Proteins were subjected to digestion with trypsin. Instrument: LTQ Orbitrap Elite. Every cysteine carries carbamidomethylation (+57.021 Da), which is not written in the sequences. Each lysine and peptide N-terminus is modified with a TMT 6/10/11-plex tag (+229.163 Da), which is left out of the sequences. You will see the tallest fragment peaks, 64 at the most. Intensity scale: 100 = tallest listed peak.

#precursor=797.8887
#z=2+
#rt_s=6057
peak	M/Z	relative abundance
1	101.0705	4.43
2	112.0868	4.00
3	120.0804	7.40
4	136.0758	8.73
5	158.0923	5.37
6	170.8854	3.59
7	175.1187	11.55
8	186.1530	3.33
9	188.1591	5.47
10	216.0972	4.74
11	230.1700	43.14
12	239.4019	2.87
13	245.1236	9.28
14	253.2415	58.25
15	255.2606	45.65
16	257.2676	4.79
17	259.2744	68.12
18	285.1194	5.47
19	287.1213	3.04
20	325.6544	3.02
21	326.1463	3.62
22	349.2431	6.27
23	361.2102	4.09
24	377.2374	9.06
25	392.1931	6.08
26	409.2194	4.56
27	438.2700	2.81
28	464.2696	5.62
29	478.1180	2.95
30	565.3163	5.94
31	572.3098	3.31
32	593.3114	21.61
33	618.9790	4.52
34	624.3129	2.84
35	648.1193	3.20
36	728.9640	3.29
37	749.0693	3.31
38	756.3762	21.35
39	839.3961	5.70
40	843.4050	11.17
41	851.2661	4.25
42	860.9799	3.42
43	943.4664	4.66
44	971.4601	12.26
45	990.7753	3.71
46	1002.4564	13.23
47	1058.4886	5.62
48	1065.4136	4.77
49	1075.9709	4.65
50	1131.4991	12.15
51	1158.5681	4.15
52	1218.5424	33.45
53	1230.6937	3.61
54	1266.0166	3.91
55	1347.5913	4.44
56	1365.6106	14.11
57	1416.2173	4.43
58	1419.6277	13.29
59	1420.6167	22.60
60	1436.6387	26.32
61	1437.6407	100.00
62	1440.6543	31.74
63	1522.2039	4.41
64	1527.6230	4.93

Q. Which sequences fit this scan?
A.
1. FSEYSQSQFSR 99%

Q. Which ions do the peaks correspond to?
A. intact tag 230.1700 | y10 1218.5424 | b3 593.3114 | b4 756.3762 | y8 1002.4564 | b6 971.4601 | y9 1131.4991 | y1 175.1187 | b5 843.4050 | y2-NH3 245.1236 | b1 377.2374 | immonium Y 136.0758 | immonium F 120.0804 | a1 349.2431 | y3-NH3 392.1931 | a3 565.3163 | y7 839.3961 | b2 464.2696 | b7 1058.4886 | y1-NH3 158.0923 | a6 943.4664 | y3 409.2194 | immonium Q 101.0705 | immonium R-NH3 112.0868 | y5 624.3129

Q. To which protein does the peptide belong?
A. LHFPL tetraspan subfamily member 3 protein (MGAL_10B022061, A0A8B6F9S5), residues 109 to 119.

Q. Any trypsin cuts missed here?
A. Missed sites: 0.

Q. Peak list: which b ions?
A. b1, b2, b3, b4, b5, b6 and b7.

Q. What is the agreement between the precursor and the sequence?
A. With a calculated m/z of 797.8886, the error comes to +0.1 ppm.